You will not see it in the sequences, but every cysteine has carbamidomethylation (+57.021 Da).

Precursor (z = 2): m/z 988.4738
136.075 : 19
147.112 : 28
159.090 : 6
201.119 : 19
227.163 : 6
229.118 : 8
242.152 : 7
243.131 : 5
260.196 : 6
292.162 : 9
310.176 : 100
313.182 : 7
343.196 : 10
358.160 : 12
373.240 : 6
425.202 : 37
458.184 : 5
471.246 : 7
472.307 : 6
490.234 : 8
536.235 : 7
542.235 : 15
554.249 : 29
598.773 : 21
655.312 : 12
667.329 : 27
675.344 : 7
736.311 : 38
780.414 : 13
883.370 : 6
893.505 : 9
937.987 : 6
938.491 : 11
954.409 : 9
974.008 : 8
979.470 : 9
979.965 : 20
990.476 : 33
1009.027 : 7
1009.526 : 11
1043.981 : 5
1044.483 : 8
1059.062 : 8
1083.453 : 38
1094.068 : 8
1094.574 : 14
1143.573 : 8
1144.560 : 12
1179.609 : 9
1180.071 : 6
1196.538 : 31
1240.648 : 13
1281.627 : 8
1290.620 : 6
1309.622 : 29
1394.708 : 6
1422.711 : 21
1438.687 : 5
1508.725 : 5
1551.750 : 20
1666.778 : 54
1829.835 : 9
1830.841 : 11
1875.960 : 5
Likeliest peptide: RGFEMDFAELLLEDYK
Confidence: 0.99
Theoretical neutral mass: 1974.9397 Da | Matched intensity: 71% | Bonds covered: 11 of 15 | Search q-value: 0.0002 | Precursor neutral mass: 1974.933 Da
Assigned peaks:
147.112 y1
310.176 y2
425.202 y3
554.249 y4
667.329 y5
780.414 y6
893.505 y7
1240.648 y10
490.234 b4
736.311 b6
883.370 b7
954.409 b8
1083.453 b9
542.235 b9^2
1196.538 b10
598.773 b10^2
1309.622 b11
655.312 b11^2
1422.711 b12
1551.750 b13
1666.778 b14
1829.835 b15
536.235 y4-H2O
1281.627 a11
1394.708 a12
979.470 prec-H2O^2
979.965 prec-NH3^2
243.131 EL internal
358.160 LED internal
471.246 LLED internal
136.075 imm Y
1830.841 b15+i

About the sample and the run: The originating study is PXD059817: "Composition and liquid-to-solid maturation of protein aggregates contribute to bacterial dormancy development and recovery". Biological source: Escherichia coli. Recorded for this sample: material: cells; extract: insoluble protein aggregates (detergent-washed pellet). Proteolysis was carried out with trypsin. Acquisition was done on Q Exactive HF.